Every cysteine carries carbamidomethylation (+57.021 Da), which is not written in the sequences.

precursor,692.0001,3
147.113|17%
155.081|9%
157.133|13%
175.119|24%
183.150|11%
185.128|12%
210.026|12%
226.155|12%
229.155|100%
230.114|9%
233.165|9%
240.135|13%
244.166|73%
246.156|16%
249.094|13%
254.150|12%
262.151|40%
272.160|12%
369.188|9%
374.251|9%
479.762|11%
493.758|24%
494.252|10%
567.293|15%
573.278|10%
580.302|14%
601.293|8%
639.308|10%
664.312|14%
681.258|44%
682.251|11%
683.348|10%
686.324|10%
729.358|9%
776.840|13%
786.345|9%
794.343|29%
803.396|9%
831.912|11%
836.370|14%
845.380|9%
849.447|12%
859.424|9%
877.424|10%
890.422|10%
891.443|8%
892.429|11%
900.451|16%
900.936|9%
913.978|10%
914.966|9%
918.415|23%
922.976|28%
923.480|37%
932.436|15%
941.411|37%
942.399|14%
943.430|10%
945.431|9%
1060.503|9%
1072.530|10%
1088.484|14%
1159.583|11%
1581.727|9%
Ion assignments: 157.133 (a2), 175.119 (y1), 185.128 (b2), 244.166 (a3), 254.150 (b3-18), 262.151 (y2), 272.160 (b3), 493.758 (b9^2), 567.293 (b10^2), 681.258 (y6), 686.324 (precursor-17^3), 776.840 (y13^2), 794.343 (y7), 836.370 (y14-18^2), 845.380 (y14^2), 849.447 (b8), 941.411 (y8), 945.431 (y16^2), 1088.484 (y9)
Best candidate: LASIHTPEHFFIGCSDSR
Estimated confidence: 99%
PTMs: only the fixed ones; Chemical formula: C91H136N26O28S; Calculated monoisotopic mass: 2072.9738 Da; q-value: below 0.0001; Species: Ectocarpus siliculosus; Neutral mass: 2072.978 Da; Residues the ladder does not order: L1-A2, T6-E8, G13-D16

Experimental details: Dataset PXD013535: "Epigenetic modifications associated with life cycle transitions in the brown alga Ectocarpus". Biological source: Ectocarpus siliculosus. Conditions of this sample: strain: Ec32; material: histones from isolated nuclei; extract: acid-extracted histones, SDS-PAGE gel band, protease digest. The protease used was trypsin. Precursors were fragmented using HCD; instrument: Q Exactive HF-X.